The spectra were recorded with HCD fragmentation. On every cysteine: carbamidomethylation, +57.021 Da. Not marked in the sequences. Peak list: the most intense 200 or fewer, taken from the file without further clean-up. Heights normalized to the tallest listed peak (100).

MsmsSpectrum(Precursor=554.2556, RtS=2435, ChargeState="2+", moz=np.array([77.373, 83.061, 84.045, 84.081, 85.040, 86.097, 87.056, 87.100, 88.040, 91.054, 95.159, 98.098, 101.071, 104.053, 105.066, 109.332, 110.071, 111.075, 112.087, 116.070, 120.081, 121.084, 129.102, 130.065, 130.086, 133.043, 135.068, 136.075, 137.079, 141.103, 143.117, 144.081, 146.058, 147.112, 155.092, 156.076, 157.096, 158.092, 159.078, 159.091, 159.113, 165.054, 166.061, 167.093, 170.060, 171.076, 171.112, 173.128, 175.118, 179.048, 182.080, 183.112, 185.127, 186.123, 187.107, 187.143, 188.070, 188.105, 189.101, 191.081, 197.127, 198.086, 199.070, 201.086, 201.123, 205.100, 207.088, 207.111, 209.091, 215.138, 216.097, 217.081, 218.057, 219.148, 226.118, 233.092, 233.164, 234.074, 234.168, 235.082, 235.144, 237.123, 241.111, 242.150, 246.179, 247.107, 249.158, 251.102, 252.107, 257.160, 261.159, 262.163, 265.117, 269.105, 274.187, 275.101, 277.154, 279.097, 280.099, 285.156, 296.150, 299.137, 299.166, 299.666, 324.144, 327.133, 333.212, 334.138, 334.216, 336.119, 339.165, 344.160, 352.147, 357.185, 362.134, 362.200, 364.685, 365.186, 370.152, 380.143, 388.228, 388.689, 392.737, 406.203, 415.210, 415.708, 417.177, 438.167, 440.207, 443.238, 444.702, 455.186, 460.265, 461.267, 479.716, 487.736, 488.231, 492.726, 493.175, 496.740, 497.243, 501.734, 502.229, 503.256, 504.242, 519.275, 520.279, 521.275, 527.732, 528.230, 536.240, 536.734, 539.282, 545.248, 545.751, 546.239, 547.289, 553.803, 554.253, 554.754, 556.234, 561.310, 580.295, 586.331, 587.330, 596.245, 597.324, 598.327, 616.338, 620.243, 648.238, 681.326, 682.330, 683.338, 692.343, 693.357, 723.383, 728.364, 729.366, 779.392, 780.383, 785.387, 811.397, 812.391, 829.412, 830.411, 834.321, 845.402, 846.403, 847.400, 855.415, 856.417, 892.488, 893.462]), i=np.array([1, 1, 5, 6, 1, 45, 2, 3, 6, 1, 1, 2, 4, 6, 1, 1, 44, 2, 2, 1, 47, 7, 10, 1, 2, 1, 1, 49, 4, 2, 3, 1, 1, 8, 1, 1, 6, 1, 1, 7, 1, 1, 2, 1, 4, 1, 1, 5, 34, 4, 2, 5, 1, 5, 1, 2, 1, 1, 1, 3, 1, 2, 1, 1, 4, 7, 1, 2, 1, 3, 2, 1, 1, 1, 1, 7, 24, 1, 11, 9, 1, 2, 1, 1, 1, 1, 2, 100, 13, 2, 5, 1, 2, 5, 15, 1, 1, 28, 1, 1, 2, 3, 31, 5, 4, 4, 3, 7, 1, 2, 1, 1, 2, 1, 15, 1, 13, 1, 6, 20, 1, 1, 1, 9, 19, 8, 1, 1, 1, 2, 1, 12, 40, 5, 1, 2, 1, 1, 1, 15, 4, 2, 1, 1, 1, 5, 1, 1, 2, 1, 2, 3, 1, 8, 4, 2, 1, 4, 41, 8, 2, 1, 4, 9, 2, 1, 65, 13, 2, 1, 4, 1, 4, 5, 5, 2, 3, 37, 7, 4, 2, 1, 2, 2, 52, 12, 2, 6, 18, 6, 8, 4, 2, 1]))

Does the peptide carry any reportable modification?
Negative.

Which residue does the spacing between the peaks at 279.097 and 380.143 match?
Here the gap is 101.046, a match for threonine (T) with its residue mass of 101.048.

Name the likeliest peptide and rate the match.
DYTMHWVR - firm, 99%

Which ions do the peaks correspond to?
m/z 88.040: a1
m/z 104.053: M immonium
m/z 110.071: H immonium
m/z 111.075: H immonium iso1
m/z 112.087: R-NH3 immonium
m/z 136.075: Y immonium
m/z 137.079: Y immonium iso1
m/z 158.092: y1-NH3
m/z 159.091: W immonium
m/z 175.118: y1
m/z 237.123: int YT-CO
m/z 241.111: int MH-CO
m/z 247.107: int YT-H2O
m/z 251.102: a2
m/z 252.107: a2 iso1
m/z 257.160: y2-NH3
m/z 265.117: int YT
m/z 269.105: int MH
m/z 274.187: y2
m/z 279.097: b2
m/z 280.099: b2 iso1
m/z 296.150: int HW-CO
m/z 299.166: y4++
m/z 299.666: y4++ iso1
m/z 324.144: int HW
m/z 352.147: a3
m/z 362.134: b3-H2O
m/z 364.685: y5++
m/z 365.186: y5++ iso1
m/z 370.152: int TMH
m/z 380.143: b3
m/z 406.203: y6-H2O++
m/z 415.210: y6++
m/z 415.708: y6++ iso1
m/z 443.238: y3-NH3
m/z 455.186: int MHW
m/z 460.265: y3
m/z 461.267: y3 iso1
m/z 487.736: y7-H2O++
m/z 488.231: y7-NH3++
m/z 493.175: b4-H2O
m/z 496.740: y7++
m/z 497.243: y7++ iso1
m/z 545.248: precursor-H2O++
m/z 545.751: precursor-H2O++ iso1
m/z 554.253: precursor++
m/z 554.754: precursor++ iso1
m/z 556.234: int TMHW
m/z 580.295: y4-NH3
m/z 597.324: y4
m/z 598.327: y4 iso1
m/z 648.238: b5
m/z 728.364: y5
m/z 729.366: y5 iso1
m/z 811.397: y6-H2O
m/z 812.391: y6-NH3
m/z 829.412: y6
m/z 830.411: y6 iso1
m/z 834.321: b6